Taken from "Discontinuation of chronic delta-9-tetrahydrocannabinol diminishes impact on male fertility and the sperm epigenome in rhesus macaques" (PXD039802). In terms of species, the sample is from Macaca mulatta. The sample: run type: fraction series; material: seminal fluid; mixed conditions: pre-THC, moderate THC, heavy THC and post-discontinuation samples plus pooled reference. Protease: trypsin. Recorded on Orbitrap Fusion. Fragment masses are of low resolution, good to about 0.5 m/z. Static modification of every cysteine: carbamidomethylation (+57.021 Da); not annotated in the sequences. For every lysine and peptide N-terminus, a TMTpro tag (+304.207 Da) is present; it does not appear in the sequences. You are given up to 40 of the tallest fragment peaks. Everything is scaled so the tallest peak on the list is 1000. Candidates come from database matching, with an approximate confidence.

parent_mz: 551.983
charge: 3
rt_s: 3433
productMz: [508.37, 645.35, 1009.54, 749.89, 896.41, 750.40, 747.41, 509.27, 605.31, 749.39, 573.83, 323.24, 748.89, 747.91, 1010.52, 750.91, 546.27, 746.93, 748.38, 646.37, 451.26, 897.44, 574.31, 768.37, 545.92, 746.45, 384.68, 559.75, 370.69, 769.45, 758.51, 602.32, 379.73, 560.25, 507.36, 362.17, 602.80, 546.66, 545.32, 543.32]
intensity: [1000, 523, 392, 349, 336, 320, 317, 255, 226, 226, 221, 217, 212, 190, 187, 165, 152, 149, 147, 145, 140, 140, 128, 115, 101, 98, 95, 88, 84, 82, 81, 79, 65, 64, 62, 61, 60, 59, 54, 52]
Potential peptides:
#1 NWYQLHGK: near certain
PTMs: only the fixed ones; Monoisotopic mass: 1652.9284 Da; Explained intensity: 63%; Precursor neutral mass: 1652.927 Da; Order not fixed by the main ion series: N1-W2
Labelled peaks: y3^2 at 323.24, y4^2 at 379.73, b3^2 at 384.68, y1 at 451.26, y2 at 508.37, y2 13C at 509.27, p-H2O^3 at 546.27, b6^2 at 573.83, b7^2 at 602.32, b2 at 605.31, y3 at 645.35, y3 13C at 646.37, b3-H2O at 750.40, y4 at 758.51, b3 at 768.37, b4 at 896.41, b4 13C at 897.44, b5 at 1009.54, b5 13C at 1010.52